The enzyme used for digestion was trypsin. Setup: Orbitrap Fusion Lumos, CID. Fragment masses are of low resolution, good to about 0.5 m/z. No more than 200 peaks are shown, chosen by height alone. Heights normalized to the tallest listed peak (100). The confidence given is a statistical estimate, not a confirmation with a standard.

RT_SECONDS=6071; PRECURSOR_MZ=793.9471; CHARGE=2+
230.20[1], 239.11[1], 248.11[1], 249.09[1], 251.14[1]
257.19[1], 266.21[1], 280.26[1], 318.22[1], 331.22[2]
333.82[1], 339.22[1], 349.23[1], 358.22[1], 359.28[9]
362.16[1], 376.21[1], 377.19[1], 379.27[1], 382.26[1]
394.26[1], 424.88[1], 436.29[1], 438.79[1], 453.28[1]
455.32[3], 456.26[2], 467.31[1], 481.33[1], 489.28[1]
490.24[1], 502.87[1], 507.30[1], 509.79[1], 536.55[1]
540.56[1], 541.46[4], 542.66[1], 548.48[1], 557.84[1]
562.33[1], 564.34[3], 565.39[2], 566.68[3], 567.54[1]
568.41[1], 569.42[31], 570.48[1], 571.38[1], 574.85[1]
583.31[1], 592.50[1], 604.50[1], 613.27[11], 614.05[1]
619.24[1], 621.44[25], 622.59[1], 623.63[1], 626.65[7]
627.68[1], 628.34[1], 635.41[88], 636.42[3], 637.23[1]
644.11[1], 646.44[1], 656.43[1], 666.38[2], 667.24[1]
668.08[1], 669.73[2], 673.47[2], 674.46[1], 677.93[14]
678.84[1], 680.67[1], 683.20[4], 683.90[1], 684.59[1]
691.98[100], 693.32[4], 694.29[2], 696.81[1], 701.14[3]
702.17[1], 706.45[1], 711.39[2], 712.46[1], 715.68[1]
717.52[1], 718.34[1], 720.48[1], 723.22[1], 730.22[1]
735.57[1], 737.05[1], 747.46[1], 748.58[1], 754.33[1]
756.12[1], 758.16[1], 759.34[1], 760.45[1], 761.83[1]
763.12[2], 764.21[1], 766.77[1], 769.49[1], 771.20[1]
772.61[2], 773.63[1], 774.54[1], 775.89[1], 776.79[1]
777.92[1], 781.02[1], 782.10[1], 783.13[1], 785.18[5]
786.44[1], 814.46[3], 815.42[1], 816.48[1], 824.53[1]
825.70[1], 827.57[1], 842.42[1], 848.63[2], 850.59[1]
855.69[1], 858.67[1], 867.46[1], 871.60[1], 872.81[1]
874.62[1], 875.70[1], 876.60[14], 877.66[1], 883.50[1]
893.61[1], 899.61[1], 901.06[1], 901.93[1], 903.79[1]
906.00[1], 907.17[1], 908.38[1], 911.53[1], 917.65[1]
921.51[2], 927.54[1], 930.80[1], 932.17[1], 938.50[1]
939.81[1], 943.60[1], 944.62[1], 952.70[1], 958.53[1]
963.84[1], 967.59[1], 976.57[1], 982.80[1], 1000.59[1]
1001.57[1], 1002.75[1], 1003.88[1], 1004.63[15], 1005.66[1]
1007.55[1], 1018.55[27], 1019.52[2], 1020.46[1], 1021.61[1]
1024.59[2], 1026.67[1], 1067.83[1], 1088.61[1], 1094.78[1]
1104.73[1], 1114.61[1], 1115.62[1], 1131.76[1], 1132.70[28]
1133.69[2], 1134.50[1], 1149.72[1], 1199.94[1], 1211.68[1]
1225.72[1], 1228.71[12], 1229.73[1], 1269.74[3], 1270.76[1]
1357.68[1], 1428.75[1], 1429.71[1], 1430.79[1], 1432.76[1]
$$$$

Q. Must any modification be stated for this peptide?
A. Affirmative: a TMT 6/10/11-plex tag on the N-terminus.

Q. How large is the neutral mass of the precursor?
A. 1585.880 Da, which is the difference m/z − 1.00728 multiplied by 2.

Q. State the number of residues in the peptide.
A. 11 residues in total.

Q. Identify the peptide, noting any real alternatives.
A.
1. (+229.16)-EPLPPIQQHIW 99%

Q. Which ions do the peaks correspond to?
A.
| m/z | ion |
|---|---|
| 359.28 | b1 |
| 455.32 | y3 |
| 541.46 | a3 |
| 569.42 | b3 |
| 570.48 | b3 isotope |
| 635.41 | b9 2+ |
| 666.38 | b4 |
| 667.24 | b4 isotope |
| 691.98 | b10 2+ |
| 693.32 | y5-H2O |
| 711.39 | y5 |
| 712.46 | y5 isotope |
| 785.18 | prec-H2O 2+ |
| 876.60 | b6 |
| 877.66 | b6 isotope |
| 1004.63 | b7 |
| 1005.66 | b7 isotope |
| 1018.55 | y8 |
| 1019.52 | y8 isotope |
| 1132.70 | b8 |
| 1133.69 | b8 isotope |
| 1228.71 | y10 |
| 1229.73 | y10 isotope |
| 1269.74 | b9 |
| 1270.76 | b9 isotope |

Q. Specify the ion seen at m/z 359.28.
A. m/z 359.28, ion b1, the first residue (E), charge 1+.